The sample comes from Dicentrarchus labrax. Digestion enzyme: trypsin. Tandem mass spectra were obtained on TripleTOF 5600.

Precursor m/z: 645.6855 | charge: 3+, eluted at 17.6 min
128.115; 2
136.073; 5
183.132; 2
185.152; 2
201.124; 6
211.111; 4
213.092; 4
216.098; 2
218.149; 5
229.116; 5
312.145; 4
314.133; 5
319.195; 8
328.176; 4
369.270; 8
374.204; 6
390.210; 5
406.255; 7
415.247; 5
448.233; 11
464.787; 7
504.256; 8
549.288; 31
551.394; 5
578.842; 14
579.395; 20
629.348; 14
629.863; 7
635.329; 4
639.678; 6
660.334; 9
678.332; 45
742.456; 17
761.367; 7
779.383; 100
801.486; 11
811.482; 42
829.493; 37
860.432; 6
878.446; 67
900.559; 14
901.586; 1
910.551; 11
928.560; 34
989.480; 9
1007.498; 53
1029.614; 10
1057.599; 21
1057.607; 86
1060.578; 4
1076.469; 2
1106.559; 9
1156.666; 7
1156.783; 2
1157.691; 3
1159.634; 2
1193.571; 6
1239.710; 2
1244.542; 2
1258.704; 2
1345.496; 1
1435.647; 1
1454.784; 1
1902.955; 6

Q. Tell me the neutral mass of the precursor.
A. Multiplying (m/z − 1.00728) by 3 gives a neutral mass of 1934.035 Da.

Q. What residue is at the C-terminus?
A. That is lysine (K).

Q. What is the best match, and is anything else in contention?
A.
1. VIRPLYSVEVTETETAK | confident, 99%

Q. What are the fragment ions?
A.
m/z 136.073: imm Y
m/z 201.124: y2-NH3
m/z 218.149: y2
m/z 229.116: int. VE
m/z 319.195: y3
m/z 415.247: b7^2+
m/z 448.233: y4
m/z 464.787: b8^2+
m/z 504.256: y9^2+
m/z 549.288: y5
m/z 578.842: b10^2+
m/z 579.395: b5
m/z 639.678: precursor-H2O^3+
m/z 678.332: y6
m/z 742.456: b6
m/z 761.367: y7-H2O
m/z 779.383: y7
m/z 811.482: b7-H2O
m/z 829.493: b7
m/z 860.432: y8-H2O
m/z 878.446: y8
m/z 910.551: b8-H2O
m/z 928.560: b8
m/z 989.480: y9-H2O
m/z 1007.498: y9
m/z 1029.614: a9
m/z 1057.607: b9
m/z 1106.559: y10
m/z 1156.666: b10
m/z 1193.571: y11
m/z 1239.710: b11-H2O

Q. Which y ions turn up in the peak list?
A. y2, y3, y4, y5, y6, y7, y8, y9, y10 and y11.

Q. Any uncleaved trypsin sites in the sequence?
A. Count: 0.

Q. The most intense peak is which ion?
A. The signal at m/z 779.383 is annotated y7: the last 7 residues (TETETAK), charge 1+.